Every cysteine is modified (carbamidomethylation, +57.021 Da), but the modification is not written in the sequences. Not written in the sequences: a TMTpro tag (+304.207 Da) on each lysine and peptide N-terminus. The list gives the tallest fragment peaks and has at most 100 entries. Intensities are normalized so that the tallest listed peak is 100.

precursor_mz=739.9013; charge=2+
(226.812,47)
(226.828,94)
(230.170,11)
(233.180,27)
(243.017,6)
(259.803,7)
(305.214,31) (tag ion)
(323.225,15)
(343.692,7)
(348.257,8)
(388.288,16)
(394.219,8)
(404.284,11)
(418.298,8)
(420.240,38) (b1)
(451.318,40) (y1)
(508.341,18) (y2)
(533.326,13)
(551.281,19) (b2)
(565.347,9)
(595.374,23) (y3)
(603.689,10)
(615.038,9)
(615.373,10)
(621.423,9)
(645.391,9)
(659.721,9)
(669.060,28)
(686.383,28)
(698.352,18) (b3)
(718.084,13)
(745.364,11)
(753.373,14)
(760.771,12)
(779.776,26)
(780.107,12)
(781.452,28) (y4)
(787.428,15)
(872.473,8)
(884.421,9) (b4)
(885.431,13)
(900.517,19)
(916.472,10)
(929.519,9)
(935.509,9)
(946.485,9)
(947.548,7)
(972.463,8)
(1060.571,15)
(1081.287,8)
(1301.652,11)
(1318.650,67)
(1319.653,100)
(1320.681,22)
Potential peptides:
- DMFWSGK [secure]
Mods: only the fixed ones
Chemical formula: C56[13C]14H105N11[15N]4O17S
Theoretical neutral mass: 1477.7885 Da
Precursor mass error: -0.3 ppm
Backbone bonds with an ion: 6 of 6
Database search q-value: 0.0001
Protein's organism: Bdellovibrio bacteriovorus

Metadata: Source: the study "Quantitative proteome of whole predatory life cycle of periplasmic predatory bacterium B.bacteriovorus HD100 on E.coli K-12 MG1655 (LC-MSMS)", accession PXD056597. The sample originates from Bdellovibrio bacteriovorus HD100. Recorded for this sample: strain: HD100 and K-12 MG1655; material: cell pellet; genotype: wild type; medium: Ca/HEPES buffer. Peptides were generated by digestion with trypsin. The mass spectrometer was Orbitrap Fusion Lumos.